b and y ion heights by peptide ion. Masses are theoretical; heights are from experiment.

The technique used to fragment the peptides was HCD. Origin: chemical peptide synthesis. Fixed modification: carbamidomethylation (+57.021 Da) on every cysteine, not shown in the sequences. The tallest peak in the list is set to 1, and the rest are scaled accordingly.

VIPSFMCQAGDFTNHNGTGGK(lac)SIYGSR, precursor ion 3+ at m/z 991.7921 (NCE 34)
175.12|0.22 <y1+>
213.16|0.43 <b2+>
262.15|0.02 <y2+>
310.21|0.02 <b3+>
319.17|0.19 <y3+>
482.24|0.25 <y4+>
595.32|0.08 <y5+>
682.35|0.16 <y6+>
835.38|0.05 <b7+>
882.47|0.04 <y7+>
939.49|0.09 <y8+>
996.51|0.16 <y9+>
1097.56|0.09 <y10+>
1154.58|1.00 <y11+>

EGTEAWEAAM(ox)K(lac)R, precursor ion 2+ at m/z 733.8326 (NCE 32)
175.12|0.62 <y1+>
187.07|0.15 <b2+>
288.12|0.31 <b3+>
375.24|0.21 <y2+>
397.20|0.08 <y6++>
417.16|0.09 <b4+>
488.20|0.36 <b5+>
490.24|0.12 <y7++>
522.27|0.26 <y3+>
593.31|0.26 <y4+>
664.34|0.86 <y5+>
793.39|0.99 <y6+>
874.36|0.09 <b8+>
979.47|1.00 <y7+>
1050.50|0.44 <y8+>
1280.59|0.04 <y10+>

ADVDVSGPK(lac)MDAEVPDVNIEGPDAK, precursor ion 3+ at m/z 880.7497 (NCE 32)
147.11|0.12 <y1+>
187.07|0.23 <b2+>
218.15|0.11 <y2+>
244.13|0.25 <y5++>
286.14|0.17 <b3+>
401.17|0.21 <b4+>
430.23|0.14 <y4+>
487.25|0.40 <y5+>
500.24|0.04 <b5+>
577.79|0.33 <y11++>
587.27|0.06 <b6+>
616.29|0.16 <y6+>
644.29|0.23 <b7+>
729.38|0.12 <y7+>
843.42|0.30 <y8+>
941.46|0.01 <b9+>
942.49|0.37 <y9+>
1057.52|0.12 <y10+>
1154.57|1.00 <y11+>
1187.52|0.15 <b11+>
1253.64|0.07 <y12+>
1387.60|0.21 <b13+>
1453.72|0.04 <y14+>
1568.74|0.02 <y15+>

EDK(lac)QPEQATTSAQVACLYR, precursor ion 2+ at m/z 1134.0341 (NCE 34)
175.12|0.50 <y1+>
338.18|0.31 <y2+>
445.19|1.00 <b3+>
451.27|0.24 <y3+>
573.25|0.16 <b4+>

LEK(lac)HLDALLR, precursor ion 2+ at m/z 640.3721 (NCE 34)
175.12|0.51 <y1+>
243.13|0.12 <b2+>
288.20|0.07 <y2+>
401.29|0.07 <y3+>
419.25|0.48 <y7++>
443.25|0.22 <b3+>
472.32|0.47 <y4+>
519.31|0.60 <y8++>
553.32|0.04 <b9++>
580.31|0.15 <b4+>
583.83|0.14 <y9++>
587.35|0.59 <y5+>
693.39|0.06 <b5+>
700.44|0.84 <y6+>
808.42|0.07 <b6+>
837.49|1.00 <y7+>
879.46|0.08 <b7+>
992.54|0.06 <b8+>
1037.61|0.31 <y8+>
1166.65|0.09 <y9+>

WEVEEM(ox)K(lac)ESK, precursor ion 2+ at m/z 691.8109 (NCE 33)
147.11|0.24 <y1+>
234.14|0.24 <y2+>
316.13|1.00 <b2+>
363.19|0.09 <y3+>
415.20|0.11 <b3+>
563.30|0.23 <y4+>
710.34|0.22 <y5+>
839.38|0.38 <y6+>
968.42|0.55 <y7+>
1067.49|0.71 <y8+>
1196.54|0.29 <y9+>

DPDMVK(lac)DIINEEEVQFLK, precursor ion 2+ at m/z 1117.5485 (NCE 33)
147.11|0.07 <y1+>
213.09|0.30 <b2+>
260.20|0.06 <y2+>
328.11|1.00 <b3+>
407.27|0.13 <y3+>
459.15|0.58 <b4+>
535.32|0.20 <y4+>
558.22|0.40 <b5+>
634.39|0.15 <y5+>
758.34|0.15 <b6+>
763.43|0.07 <y6+>
873.37|0.19 <b7+>
892.48|0.08 <y7+>
986.45|0.12 <b8+>
1021.52|0.08 <y8+>
1099.53|0.02 <b9+>
1135.56|0.26 <y9+>
1248.65|0.23 <y10+>
1361.73|0.09 <y11+>
1476.76|0.24 <y12+>
1676.87|0.19 <y13+>
1775.94|0.05 <y14+>

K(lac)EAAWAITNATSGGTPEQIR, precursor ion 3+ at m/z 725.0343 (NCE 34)
175.12|0.94 <y1+>
288.20|0.10 <y2+>
321.68|0.17 <y5++>
330.17|0.28 <b2+>
401.20|0.37 <b3+>
416.26|0.17 <y3+>
421.72|0.08 <b7++>
472.24|0.30 <b4+>
472.25|0.30 <b8++>
564.79|0.19 <b10++>
642.36|0.81 <y5+>
658.32|0.14 <b5+>
729.36|0.59 <b6+>
743.40|0.23 <y6+>
800.43|0.51 <y7+>
842.44|0.25 <b7+>
857.45|0.96 <y8+>
943.49|0.11 <b8+>
944.48|1.00 <y9+>
1045.53|0.75 <y10+>
1057.53|0.12 <b9+>
1116.56|0.18 <y11+>
1230.61|0.17 <y12+>

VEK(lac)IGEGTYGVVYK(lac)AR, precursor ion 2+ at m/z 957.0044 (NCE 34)
175.12|0.98 <y1+>
229.12|0.29 <b2+>
429.23|0.66 <b3+>
446.27|0.22 <y3+>
609.34|0.15 <y4+>
708.40|0.24 <y5+>
864.49|0.27 <y7+>
1027.56|0.20 <y8+>
1128.60|0.19 <y9+>
1185.63|0.63 <y10+>
1371.69|1.00 <y12+>
1484.77|0.48 <y13+>

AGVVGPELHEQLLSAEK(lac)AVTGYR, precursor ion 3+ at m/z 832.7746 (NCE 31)
129.07|0.05 <b2+>
175.12|0.48 <y1+>
228.13|0.61 <b3+>
327.20|0.14 <b4+>
338.18|0.06 <y2+>
384.22|0.07 <b5+>
395.20|0.13 <y3+>
433.74|0.03 <y7++>
496.25|1.00 <y4+>
498.26|0.04 <y8++>
595.32|0.18 <y5+>
666.36|0.34 <y6+>
672.37|0.01 <b13++>
866.47|0.24 <y7+>
887.46|0.09 <y15++>
944.00|0.04 <y16++>
995.52|0.11 <y8+>
1008.52|0.03 <y17++>
1051.56|0.02 <b20++>
1057.05|0.08 <y18++>
1066.55|0.14 <y9+>
1085.56|0.30 <y19++>
1135.09|0.09 <y20++>
1153.58|0.29 <y10+>
1161.60|0.01 <b22++>
1230.65|0.25 <b12+>
1266.67|0.07 <y11+>
1379.75|0.02 <y12+>
1507.81|0.08 <y13+>
1636.85|0.02 <y14+>
1773.91|0.02 <y15+>

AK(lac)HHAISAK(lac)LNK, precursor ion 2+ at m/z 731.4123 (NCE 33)
147.11|0.20 <y1+>
261.16|0.72 <y2+>
272.16|0.26 <b2+>
374.24|0.33 <y3+>
409.22|0.88 <b3+>
527.31|0.38 <y9++>
544.80|0.68 <b9++>
546.28|0.41 <b4+>
574.36|0.17 <y4+>
595.84|0.75 <y10++>
601.34|0.11 <b10++>
617.32|0.48 <b5+>
645.39|0.11 <y5+>
695.89|0.15 <y11++>
730.40|0.42 <b6+>
732.43|0.37 <y6+>
817.43|0.18 <b7+>
845.51|0.49 <y7+>
888.47|0.30 <b8+>
916.55|1.00 <y8+>
1053.61|0.91 <y9+>
1088.58|0.46 <b9+>
1190.66|0.27 <y10+>
1201.67|0.31 <b10+>

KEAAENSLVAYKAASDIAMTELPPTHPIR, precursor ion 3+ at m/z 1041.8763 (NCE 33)
175.12|0.82 <y1+>
258.14|0.24 <b2+>
288.20|0.12 <y2+>
329.18|0.20 <b3+>
385.26|0.41 <y3+>
409.24|0.22 <y7++>
720.42|0.24 <y6+>
817.47|1.00 <y7+>
930.55|0.30 <y8+>

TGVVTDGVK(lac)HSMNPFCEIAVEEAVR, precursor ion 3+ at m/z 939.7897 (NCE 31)
159.08|0.27 <b2+>
175.12|0.16 <y1+>
258.14|1.00 <b3+>
274.19|0.07 <y2+>
345.22|0.13 <y3+>
357.21|0.22 <b4+>
443.75|0.01 <y8++>
458.26|0.07 <b5+>
465.25|0.01 <b9++>
474.27|0.19 <y4+>
508.27|0.01 <y9++>
573.29|0.05 <b6+>
577.30|0.03 <b11++>
588.29|0.01 <y10++>
603.31|0.38 <y5+>
642.82|0.01 <b12++>
699.84|0.06 <b13++>
702.38|0.45 <y6+>
710.35|0.01 <y12++>
729.38|0.03 <b8+>
748.36|0.04 <b14++>
773.42|0.96 <y7+>
821.90|0.02 <b15++>
832.89|0.01 <y14++>
876.41|0.01 <y15++>
886.50|0.34 <y8+>
929.49|0.02 <b9+>
1015.54|0.30 <y9+>
1066.55|0.04 <b10+>
1153.58|0.06 <b11+>
1237.07|0.01 <b22++>
1284.63|0.04 <b12+>
1322.13|0.01 <b24++>
1322.64|0.01 <y11+>
1330.15|0.01 <y23++>
1358.66|0.02 <y24++>
1398.67|0.29 <b13+>
1495.72|0.01 <b14+>
1642.79|0.03 <b15+>

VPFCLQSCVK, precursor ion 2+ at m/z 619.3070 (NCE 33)
147.11|0.16 <y1+>
197.13|0.22 <b2+>
246.18|0.08 <y2+>
344.20|0.02 <b3+>
406.21|0.07 <y3+>
447.71|0.03 <y7++>
493.24|0.30 <y4+>
504.23|0.02 <b4+>
521.25|0.05 <y8++>
569.77|1.00 <y9++>
617.31|0.02 <b5+>
621.30|0.24 <y5+>
734.39|0.40 <y6+>
745.37|0.04 <b6+>
894.42|0.88 <y7+>
992.43|0.04 <b8+>
1041.49|0.92 <y8+>
1138.54|0.20 <y9+>